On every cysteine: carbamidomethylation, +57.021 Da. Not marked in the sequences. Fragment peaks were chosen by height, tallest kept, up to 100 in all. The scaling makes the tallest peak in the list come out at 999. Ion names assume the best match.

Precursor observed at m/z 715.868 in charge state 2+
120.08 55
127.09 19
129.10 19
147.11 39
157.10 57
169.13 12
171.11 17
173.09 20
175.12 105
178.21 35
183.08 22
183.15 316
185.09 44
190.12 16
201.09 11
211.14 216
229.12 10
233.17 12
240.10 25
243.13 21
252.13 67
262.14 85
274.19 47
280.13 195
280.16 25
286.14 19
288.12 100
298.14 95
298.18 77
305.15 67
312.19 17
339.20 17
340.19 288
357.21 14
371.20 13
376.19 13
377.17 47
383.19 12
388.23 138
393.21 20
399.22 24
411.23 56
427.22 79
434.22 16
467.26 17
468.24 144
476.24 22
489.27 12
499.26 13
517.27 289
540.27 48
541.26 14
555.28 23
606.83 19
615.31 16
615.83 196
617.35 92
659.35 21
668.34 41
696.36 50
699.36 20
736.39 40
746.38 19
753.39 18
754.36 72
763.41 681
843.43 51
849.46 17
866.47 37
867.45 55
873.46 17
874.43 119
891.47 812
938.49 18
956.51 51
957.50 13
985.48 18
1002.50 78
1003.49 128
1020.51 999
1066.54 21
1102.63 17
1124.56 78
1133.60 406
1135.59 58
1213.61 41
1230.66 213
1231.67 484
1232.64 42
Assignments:
m/z 175.12: y1 +R
m/z 274.19: y2 +V
m/z 388.23: y3 +N
m/z 517.27: y4 +E
m/z 763.41: y6 +FV
m/z 891.47: y7 +Q
m/z 1020.51: y8 +E
m/z 1133.60: y9 +L
m/z 1230.66: y10 +P
m/z 615.83: y10++
m/z 659.35: y11++ +S
m/z 201.09: b2 +(+42.01)-AS
m/z 298.14: b3 +P
m/z 411.23: b4 +L
m/z 540.27: b5 +E
m/z 371.20: y3-NH3
m/z 499.26: y4-H2O
m/z 746.38: y6-NH3
m/z 873.46: y7-H2O
m/z 874.43: y7-NH3
m/z 1002.50: y8-H2O
m/z 1003.49: y8-NH3
m/z 1213.61: y10-NH3
m/z 606.83: y10-H2O++
m/z 183.08: b2-H2O
m/z 280.13: b3-H2O
m/z 393.21: b4-H2O
m/z 173.09: a2
m/z 157.10: int SP-CO
m/z 183.15: int PL-CO
m/z 185.09: int SP
m/z 211.14: int PL
m/z 229.12: int VE
m/z 243.13: int LE
m/z 298.18: int SPL
m/z 340.19: int PLE
m/z 376.19: int FVE
m/z 427.22: int SPLE
m/z 468.24: int PLEQ
m/z 615.31: int PLEQF
m/z 120.08: imm(F)
Interpretation: (+42.01)-ASPLEQFVENVR
Estimated probability: 99%
Mods: acetylation on the N-terminus | Theoretical neutral mass: 1429.7201 Da | Explained intensity: 75% | Protein: COP9 signalosome complex subunit 3 (LOC113508347, A0A7E5X1S3) | Protein's organism: Trichoplusia ni | Precursor neutral mass: 1429.721 Da | Residues whose order the peaks leave open: F7-V8

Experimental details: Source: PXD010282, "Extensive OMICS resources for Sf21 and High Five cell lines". Organisms in this study: Spodoptera frugiperda and Trichoplusia ni. The sample: strain: High Five; material: cells; extract: tryptic peptides, high pH reversed-phase prefractionated; method: MaxQuant Andromeda peak list, HCD FTMS. Enzymatic digestion was performed using trypsin. The software merged each recognised isotope cluster into one peak at charge 1.